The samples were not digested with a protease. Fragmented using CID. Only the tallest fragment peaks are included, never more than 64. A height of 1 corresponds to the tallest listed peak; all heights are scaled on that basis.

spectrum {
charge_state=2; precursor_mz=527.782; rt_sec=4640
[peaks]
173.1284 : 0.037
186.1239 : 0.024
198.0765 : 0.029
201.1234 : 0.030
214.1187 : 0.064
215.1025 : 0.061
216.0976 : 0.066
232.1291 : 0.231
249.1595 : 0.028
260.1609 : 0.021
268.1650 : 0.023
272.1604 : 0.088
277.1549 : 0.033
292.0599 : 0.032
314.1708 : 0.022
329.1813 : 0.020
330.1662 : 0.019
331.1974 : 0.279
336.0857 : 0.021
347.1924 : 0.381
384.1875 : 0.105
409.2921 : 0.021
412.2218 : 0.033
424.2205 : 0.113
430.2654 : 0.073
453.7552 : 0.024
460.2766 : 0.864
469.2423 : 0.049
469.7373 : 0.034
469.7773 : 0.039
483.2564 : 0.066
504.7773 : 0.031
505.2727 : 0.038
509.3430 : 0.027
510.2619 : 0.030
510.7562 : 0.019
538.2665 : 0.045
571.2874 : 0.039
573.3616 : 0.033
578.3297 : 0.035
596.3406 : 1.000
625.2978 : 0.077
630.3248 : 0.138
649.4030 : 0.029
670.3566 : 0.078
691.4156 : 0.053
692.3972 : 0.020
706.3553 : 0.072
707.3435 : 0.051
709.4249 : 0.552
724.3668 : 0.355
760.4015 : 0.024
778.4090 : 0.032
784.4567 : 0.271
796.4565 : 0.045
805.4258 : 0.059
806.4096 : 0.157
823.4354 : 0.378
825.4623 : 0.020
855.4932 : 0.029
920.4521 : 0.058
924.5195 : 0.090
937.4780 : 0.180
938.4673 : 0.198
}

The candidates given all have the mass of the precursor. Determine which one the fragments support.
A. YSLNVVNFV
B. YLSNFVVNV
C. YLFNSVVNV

Answer: C

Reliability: very strong
Peak assignments: 823.44 b(7), 724.37 b(6), 331.20 y(3), 232.13 y(2), 937.48 b(8), 806.41 b(7)-NH3, 424.22 b(3), 625.30 b(5), 430.27 y(4), 706.36 b(6)-H2O, 214.12 y(2)-H2O, 215.10 y(2)-NH3, 805.43 b(7)-H2O, 920.45 b(8)-NH3, 707.34 b(6)-NH3, 538.27 b(4), 277.15 b(2), 778.41 y(7), 249.16 a(2), 760.40 y(7)-H2O, 314.17 y(3)-NH3
Another precursor seems to contribute: SLAPNIISQL/2 at m/z 528.31, with 201.12 b(2), 260.16 y(2), 272.16 b(3), 347.19 y(3), 460.28 y(4), 483.26 b(5), 573.36 y(5), 596.34 b(6), 709.42 b(7), 784.46 y(7), 796.46 b(8), 855.49 y(8), 924.52 b(9)